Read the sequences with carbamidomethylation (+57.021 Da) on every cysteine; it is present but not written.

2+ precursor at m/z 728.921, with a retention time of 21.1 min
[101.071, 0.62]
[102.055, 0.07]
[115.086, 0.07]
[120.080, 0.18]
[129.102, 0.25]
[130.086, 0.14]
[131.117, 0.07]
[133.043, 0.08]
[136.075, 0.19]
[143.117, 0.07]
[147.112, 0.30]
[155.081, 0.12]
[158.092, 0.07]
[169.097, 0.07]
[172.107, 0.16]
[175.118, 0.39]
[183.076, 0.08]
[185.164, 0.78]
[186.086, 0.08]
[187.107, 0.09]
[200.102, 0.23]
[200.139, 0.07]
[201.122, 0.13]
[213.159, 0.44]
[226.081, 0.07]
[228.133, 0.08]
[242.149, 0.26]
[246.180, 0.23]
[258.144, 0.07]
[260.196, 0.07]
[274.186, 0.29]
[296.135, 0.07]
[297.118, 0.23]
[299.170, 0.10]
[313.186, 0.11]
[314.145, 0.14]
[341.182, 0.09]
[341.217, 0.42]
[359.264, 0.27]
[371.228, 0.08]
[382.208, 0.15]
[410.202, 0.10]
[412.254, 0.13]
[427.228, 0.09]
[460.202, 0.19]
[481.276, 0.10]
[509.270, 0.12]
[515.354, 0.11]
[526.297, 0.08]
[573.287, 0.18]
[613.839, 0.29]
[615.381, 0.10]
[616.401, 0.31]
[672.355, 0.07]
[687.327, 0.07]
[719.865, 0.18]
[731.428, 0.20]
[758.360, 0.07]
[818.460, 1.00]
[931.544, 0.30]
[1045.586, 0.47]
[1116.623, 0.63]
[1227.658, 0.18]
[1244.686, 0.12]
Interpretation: none found

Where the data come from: Taxon: Mus musculus. Sample details: genotype: wild type; treatment: anti-MCCA antibody pull-down. Proteolytic enzyme: trypsin. Acquired on Q Exactive with HCD.